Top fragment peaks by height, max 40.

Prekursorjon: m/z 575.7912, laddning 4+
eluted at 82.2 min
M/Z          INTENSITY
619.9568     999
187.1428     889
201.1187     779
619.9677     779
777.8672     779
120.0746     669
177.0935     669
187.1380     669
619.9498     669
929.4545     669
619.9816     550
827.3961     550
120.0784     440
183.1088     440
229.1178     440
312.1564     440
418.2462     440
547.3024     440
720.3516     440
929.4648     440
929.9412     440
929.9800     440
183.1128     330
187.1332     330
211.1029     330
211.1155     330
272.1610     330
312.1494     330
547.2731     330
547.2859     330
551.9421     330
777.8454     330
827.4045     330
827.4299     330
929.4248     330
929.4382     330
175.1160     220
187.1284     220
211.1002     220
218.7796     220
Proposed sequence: EVTLGFVDLMRDDYVEKDR - 0.90
PTMs: none
Mass error: +8.8 ppm
Intensity explained: 34%
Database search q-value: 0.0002
Protein's organism: Chlamydomonas reinhardtii
Order not fixed by the main ion series: E1-V2, T3-L4, G5-F6, L9-V15, K17-D18
Ions assigned: 175.1160: y1, 418.2462: y3, 547.2859: y4, 720.3516: y11^2, 777.8672: y12^2, 827.3961: y13^2, 551.9421: y13^3, 929.4382: y15^2, 619.9677: y15^3, 229.1178: b2, 312.1564: b3-H2O, 272.1610: int. TLG, 120.0784: imm F, 929.9412: y15^2+i

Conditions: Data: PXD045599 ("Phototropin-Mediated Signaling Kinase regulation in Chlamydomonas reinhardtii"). Biological source: Chlamydomonas reinhardtii. Phosphoproteomics of Chlamydomonas reinhardtii wild type and phototropin mutant cells to find kinases in the phototropin signaling pathway. Cells were dark acclimated and then exposed to blue light. Digestion of the proteins employed trypsin. Spectra from TripleTOF 5600.